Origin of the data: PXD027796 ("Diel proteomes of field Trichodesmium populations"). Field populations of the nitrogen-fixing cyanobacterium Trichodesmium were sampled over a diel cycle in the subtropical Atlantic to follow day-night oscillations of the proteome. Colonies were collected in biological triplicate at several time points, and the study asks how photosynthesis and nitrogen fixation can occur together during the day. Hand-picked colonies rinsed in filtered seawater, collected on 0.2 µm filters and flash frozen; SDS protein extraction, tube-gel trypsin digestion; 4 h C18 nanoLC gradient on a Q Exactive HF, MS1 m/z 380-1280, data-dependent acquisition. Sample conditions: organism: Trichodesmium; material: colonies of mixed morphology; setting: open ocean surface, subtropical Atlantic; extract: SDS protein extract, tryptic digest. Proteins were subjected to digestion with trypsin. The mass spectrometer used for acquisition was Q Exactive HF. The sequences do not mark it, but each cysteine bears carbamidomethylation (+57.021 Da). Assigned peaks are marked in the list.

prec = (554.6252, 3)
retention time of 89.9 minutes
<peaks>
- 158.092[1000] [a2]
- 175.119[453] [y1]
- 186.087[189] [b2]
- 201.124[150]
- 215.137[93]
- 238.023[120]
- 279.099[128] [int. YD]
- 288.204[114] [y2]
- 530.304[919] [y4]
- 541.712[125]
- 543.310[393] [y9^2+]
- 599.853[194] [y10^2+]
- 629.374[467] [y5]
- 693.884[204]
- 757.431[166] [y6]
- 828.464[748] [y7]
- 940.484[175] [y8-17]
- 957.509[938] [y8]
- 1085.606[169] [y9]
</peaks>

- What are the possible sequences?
  NAYDIKEAQVNQIR (99%)

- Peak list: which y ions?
  y1, y2, y4, y5, y6, y7, y8, y9 and y10.

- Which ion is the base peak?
  Ion a2 is the peak at m/z 158.092: the first 2 residues (NA), charge 1+, minus CO.

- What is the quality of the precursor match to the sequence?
  Taking 554.6250 as the calculated m/z, the error equals +0.3 ppm.

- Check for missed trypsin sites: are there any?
  The count is 1, after K6.